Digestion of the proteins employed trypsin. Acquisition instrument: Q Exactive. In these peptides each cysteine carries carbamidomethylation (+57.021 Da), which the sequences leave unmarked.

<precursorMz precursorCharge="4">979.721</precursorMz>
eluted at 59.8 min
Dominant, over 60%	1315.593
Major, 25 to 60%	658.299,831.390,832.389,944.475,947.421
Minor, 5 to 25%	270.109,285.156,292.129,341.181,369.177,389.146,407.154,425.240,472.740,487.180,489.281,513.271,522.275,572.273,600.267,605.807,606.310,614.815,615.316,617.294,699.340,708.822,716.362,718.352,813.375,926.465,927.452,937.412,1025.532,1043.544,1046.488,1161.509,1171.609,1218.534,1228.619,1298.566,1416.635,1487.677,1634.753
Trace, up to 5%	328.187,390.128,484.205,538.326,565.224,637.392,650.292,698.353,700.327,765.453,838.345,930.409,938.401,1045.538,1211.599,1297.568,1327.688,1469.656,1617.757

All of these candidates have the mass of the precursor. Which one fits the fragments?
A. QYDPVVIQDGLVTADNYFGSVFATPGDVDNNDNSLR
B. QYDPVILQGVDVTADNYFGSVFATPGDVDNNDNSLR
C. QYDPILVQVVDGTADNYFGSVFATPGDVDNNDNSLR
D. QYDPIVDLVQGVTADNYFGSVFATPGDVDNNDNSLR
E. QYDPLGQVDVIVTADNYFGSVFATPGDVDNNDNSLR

Choice D (QYDPIVDLVQGVTADNYFGSVFATPGDVDNNDNSLR). Series b and y, matched ions: 17 for A, 18 for B, 17 for C, 23 for D and 18 for E.

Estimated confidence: confident, 99%
Peak annotations: 489.281 y4, 718.352 y6, 832.389 y7, 947.421 y8, 1046.488 y9, 1161.509 y10, 1218.534 y11, 1315.593 y12, 658.299 y12^2+, 1416.635 y13, 708.822 y13^2+, 1487.677 y14, 1634.753 y15, 292.129 b2, 407.154 b3, 617.294 b5, 716.362 b6, 831.390 b7, 944.475 b8, 1043.544 b9, 1171.609 b10, 1228.619 b11, 1327.688 b12, 1297.568 y12-H2O, 1298.566 y12-NH3, 1469.656 y14-H2O, 389.146 b3-H2O, 390.128 b3-NH3, 487.180 b4-NH3, 600.267 b5-NH3, 698.353 b6-H2O, 699.340 b6-NH3, 813.375 b7-H2O, 926.465 b8-H2O, 927.452 b8-NH3, 1025.532 b9-H2O, 1211.599 b11-NH3, 270.109 internal PGD, 285.156 internal VQG, 328.187 internal IVD, 369.177 internal PGDV, 425.240 internal DPIV, 484.205 internal PGDVD, 538.326 internal PIVDL, 637.392 internal PIVDLV